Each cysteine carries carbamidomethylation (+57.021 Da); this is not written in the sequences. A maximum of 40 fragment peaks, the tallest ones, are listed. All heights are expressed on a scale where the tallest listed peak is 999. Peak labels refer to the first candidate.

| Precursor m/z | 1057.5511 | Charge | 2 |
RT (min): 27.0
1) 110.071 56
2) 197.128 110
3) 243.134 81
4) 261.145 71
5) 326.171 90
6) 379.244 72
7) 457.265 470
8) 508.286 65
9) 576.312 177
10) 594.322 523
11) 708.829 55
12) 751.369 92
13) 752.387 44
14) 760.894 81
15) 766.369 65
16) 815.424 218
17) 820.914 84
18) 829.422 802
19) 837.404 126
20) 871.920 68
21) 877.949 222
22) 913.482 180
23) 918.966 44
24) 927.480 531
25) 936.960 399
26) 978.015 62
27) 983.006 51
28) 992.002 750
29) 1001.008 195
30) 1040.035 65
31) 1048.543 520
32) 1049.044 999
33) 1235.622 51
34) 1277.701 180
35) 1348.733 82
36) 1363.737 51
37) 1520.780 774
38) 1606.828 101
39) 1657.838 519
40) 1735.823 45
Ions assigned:
m/z 110.07: imm. H
m/z 197.13: PV internal
m/z 243.13: y2-H2O
m/z 261.15: y2
m/z 326.17: PVE internal
m/z 379.24: b3
m/z 457.27: y4
m/z 508.29: b4
m/z 576.31: y5-H2O
m/z 594.32: y5
m/z 751.37: b6
m/z 752.39: b13-NH3^2
m/z 760.89: b13^2
m/z 766.37: y7
m/z 820.91: b14-NH3^2
m/z 829.42: b14^2
m/z 837.40: y8
m/z 877.95: b15^2
m/z 918.97: b16-NH3^2
m/z 927.48: b16^2
m/z 936.96: y16^2
m/z 983.01: b17-H2O^2
m/z 992.00: b17^2
m/z 1048.54: parent-H2O^2
m/z 1049.04: parent-NH3^2
m/z 1235.62: y11
m/z 1277.70: b10
m/z 1348.73: b11
m/z 1363.74: y12
m/z 1520.78: b13
m/z 1606.83: y14
m/z 1657.84: b14
ID: KIHENEKRLEAGDHPVEL (prob. 0.99)
Mods: none; Elemental formula: C91H148N28O30; Monoisotopic mass: 2113.0916 Da; Bonds covered: 12 of 17; Protein match: SPARC (SPARC, P09486); Species: Homo sapiens; Residues the ladder does not order: K1-I2, N5-E6, R8-E10, G12-D13

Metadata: Taxonomy: Homo sapiens. Peptide fragmentation: HCD.